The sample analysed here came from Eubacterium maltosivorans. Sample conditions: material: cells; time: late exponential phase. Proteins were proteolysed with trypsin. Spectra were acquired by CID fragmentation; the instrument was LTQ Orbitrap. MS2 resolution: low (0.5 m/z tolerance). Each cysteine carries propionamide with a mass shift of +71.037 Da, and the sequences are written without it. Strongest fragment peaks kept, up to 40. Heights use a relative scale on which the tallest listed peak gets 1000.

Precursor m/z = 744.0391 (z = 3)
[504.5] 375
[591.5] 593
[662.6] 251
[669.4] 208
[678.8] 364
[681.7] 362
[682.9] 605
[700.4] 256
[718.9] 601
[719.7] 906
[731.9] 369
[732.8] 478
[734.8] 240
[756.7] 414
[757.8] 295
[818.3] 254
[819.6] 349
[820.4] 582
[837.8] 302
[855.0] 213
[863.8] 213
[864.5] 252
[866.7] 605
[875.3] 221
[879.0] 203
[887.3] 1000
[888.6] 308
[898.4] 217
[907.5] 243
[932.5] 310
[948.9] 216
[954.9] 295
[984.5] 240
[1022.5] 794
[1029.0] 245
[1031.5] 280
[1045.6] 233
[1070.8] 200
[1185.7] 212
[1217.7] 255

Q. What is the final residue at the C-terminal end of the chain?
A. Arginine (R).

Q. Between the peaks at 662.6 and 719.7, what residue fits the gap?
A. The difference is 57.1, which corresponds to glycine (G), residue mass 57.0.

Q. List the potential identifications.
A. YVIDRIDGIDGFFGASSIER - almost certain, 99%

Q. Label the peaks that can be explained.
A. 504.5 -> y(4), 591.5 -> y(5), 662.6 -> y(6), 678.8 -> y(13)(2+), 682.9 -> b(12)(2+), 719.7 -> y(7), 756.7 -> b(13)(2+), 820.4 -> b(15)(2+), 855.0 -> b(16)-H2O(2+), 866.7 -> y(8), 907.5 -> b(17)(2+), 932.5 -> b(8), 984.5 -> y(18)(2+), 1045.6 -> b(9), 1070.8 -> y(10), 1185.7 -> y(11), 1217.7 -> b(11)

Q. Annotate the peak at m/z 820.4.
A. The ion b(15)(2+) gives the peak at m/z 820.4; it corresponds to the first 15 residues (YVIDRIDGIDGFFGA), charge 2+.

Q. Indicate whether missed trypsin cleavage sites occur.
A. The peptide has 1, after R5.